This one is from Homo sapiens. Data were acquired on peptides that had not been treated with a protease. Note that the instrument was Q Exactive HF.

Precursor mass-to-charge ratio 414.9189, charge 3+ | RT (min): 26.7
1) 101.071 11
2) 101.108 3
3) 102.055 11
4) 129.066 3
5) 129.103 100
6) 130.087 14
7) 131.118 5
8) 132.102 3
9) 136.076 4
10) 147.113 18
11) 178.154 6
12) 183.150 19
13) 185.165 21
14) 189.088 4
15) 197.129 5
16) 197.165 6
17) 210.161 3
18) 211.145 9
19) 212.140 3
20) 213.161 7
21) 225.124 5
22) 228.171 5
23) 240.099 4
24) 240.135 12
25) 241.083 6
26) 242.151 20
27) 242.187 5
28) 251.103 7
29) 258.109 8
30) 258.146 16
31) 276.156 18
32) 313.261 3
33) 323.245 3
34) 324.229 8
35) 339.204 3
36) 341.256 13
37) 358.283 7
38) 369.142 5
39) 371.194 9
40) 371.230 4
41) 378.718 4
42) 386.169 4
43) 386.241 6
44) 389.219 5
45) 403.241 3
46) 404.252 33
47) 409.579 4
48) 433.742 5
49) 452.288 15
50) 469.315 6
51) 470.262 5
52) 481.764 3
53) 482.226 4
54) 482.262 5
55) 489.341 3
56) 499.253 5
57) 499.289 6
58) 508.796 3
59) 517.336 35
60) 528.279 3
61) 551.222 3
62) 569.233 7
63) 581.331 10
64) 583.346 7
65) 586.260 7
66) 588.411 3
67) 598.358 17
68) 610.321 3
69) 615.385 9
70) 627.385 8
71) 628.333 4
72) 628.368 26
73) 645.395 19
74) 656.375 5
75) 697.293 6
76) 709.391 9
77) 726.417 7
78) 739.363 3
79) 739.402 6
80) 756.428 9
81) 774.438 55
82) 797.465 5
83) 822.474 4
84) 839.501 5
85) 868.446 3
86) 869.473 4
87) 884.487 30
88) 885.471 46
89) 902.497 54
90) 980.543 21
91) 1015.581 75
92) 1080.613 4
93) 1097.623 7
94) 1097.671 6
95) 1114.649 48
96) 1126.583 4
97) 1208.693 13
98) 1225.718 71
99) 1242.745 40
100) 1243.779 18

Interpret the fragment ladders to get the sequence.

A precursor at m/z 414.9189 with charge 3+ means a neutral mass of 1241.735 Da.

For the y series, read from the C-terminus and start from water plus a proton (19.018):
y1 147.113: +128.095 = K
y2 276.156: +129.043 = E
y3 404.252: +128.096 = K
y4 517.336: +113.084 = L/I
y5 645.395: +128.059 = Q
y6 774.438: +129.043 = E
y7 902.497: +128.059 = Q
y8 1015.581: +113.084 = L/I
y9 1114.649: +99.068 = V
Last y ion to MH+: 128.09 = K

b series (read from the N-terminus; start 1.007, a proton):
b2 228.171: +227.164 = a gap consistent with K + V
b3 341.256: +113.085 = L/I
b4 469.315: +128.059 = Q
b5 598.358: +129.043 = E
b6 726.417: +128.059 = Q
b7 839.501: +113.084 = L/I
(MH+ - H2O) less the final b ion: 385.23 = a gap (residues unknown)

Spectrum assigned to KVLQEQIKEK (calc. 1241.734 Da). The ladders do not distinguish L from I.

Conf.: almost certain
Interpreted peaks: 147.11 -> y(1), 276.16 -> y(2), 404.25 -> y(3), 517.34 -> y(4), 645.40 -> y(5), 774.44 -> y(6), 902.50 -> y(7), 1015.58 -> y(8), 1114.65 -> y(9), 228.17 -> b(2), 341.26 -> b(3), 469.32 -> b(4), 598.36 -> b(5), 726.42 -> b(6), 839.50 -> b(7), 129.10 -> y(1)-H2O, 130.09 -> y(1)-NH3, 258.15 -> y(2)-H2O, 386.24 -> y(3)-H2O, 627.39 -> y(5)-H2O, 628.37 -> y(5)-NH3, 756.43 -> y(6)-H2O, 378.72 -> y(6)-H2O++, 884.49 -> y(7)-H2O, 885.47 -> y(7)-NH3, 499.29 -> y(8)-H2O++, 1097.62 -> y(9)-NH3, 210.16 -> b(2)-H2O, 211.15 -> b(2)-NH3, 323.25 -> b(3)-H2O, 324.23 -> b(3)-NH3, 452.29 -> b(4)-NH3, 581.33 -> b(5)-NH3, 709.39 -> b(6)-NH3, 822.47 -> b(7)-NH3, 101.11 -> a(1), 313.26 -> a(3), 1242.75 -> p, 185.17 -> int(VL-CO), 213.16 -> int(VL), 240.10 -> int(QE-H2O), 242.15 -> int(LQ), 242.19 -> int(IK), 258.11 -> int(QE), 371.19 -> int(LQE), 371.23 -> int(IKE), 386.17 -> int(QEQ), 470.26 -> int(VLQE), 499.25 -> int(LQEQ), 101.07 -> immonium Q, 102.06 -> immonium E